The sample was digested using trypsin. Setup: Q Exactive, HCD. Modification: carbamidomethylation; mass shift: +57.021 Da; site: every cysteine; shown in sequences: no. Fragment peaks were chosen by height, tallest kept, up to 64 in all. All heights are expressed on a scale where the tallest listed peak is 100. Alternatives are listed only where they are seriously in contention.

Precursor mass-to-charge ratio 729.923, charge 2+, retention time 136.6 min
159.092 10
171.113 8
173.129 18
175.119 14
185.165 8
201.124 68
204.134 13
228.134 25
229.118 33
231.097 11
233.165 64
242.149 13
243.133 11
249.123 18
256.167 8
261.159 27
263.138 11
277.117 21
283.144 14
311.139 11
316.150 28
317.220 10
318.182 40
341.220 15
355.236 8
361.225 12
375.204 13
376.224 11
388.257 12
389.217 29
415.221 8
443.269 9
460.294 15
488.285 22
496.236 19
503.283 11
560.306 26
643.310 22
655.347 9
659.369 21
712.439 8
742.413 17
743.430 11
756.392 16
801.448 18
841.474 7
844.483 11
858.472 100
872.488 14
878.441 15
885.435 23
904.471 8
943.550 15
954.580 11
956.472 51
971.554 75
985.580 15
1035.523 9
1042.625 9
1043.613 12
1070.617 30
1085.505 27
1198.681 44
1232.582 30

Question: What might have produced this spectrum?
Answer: FIGAVLGAAVGDALGK, 99%

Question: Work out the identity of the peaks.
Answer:
171.113	internal-IG
204.134	y2+
228.134	internal-GAV
233.165	a2+
242.149	internal-IGA
261.159	b2+
317.220	y3+
318.182	b3+
341.220	internal-IGAV
361.225	a4+
388.257	y4+
389.217	b4+
460.294	a5+
488.285	b5+
503.283	y5+
560.306	y6+
659.369	y7+
801.448	y9+
858.472	y10+
971.554	y11+
1070.617	y12+
1198.681	y14+
Probable co-eluting peptide: DIFEAELFGYEK (2+), giving b2+ 229.118, y5+ 643.310, y6+ 756.392, y7+ 885.435, y8+ 956.472, y10+ 1232.582